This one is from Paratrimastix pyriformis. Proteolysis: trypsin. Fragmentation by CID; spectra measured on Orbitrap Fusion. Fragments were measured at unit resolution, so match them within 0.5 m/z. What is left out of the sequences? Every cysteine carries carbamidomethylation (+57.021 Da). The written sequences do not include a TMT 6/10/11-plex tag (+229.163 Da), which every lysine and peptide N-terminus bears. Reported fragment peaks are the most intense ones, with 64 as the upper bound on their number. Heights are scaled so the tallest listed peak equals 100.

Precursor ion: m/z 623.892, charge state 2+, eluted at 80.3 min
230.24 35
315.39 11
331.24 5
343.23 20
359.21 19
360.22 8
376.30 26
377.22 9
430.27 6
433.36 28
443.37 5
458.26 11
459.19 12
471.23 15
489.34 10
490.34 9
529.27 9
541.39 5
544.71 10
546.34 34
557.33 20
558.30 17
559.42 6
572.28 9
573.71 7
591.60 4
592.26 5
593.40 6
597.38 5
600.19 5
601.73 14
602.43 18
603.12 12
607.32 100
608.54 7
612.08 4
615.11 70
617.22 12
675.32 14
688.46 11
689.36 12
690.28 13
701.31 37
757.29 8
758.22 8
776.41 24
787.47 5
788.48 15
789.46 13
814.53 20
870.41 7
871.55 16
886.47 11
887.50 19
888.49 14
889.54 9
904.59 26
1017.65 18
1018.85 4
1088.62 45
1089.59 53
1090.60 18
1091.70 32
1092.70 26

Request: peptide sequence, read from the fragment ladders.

At charge 2+, a precursor m/z of 623.892 gives a neutral mass of 1245.769 Da.

The y series is read from the C-terminus and starts from water plus a proton (19.018):
y1 376.30: +357.28 = K(+229.16)
y2 433.36: +57.06 = G
y3 546.34: +112.98 = L/I
y4 675.32: +128.98 = E
y5 776.41: +101.09 = T
y6 904.59: +128.18 = Q
MH+ - last y ion: 342.19 = L/I with the terminal +229.16

The b series is read from the N-terminus and starts from a proton (1.007):
b1 343.23: +342.22 = L/I with the terminal +229.16
b2 471.23: +128.00 = Q
b3 572.28: +101.05 = T
b4 701.31: +129.03 = E
b5 814.53: +113.22 = L/I
b6 871.55: +57.02 = G
What is left from the last b ion to MH+ less water: 357.22 = K(+229.16)

We match the spectrum to LQTELGK, calculated mass 1245.770 Da. The ladders do not distinguish L from I.

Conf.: 99%
Peaks accounted for: a1 315.39, b1 343.23, y1-NH3 359.21, y1 376.30, y1 iso1 377.22, y2 433.36, a2 443.37, b2 471.23, y3-NH3 529.27, y3 546.34, b3 572.28, precursor-H2O^2 615.11, y4 675.32, b4 701.31, y5 776.41, b5 814.53, b6 871.55, y6-H2O 886.47, y6-NH3 887.50, y6 904.59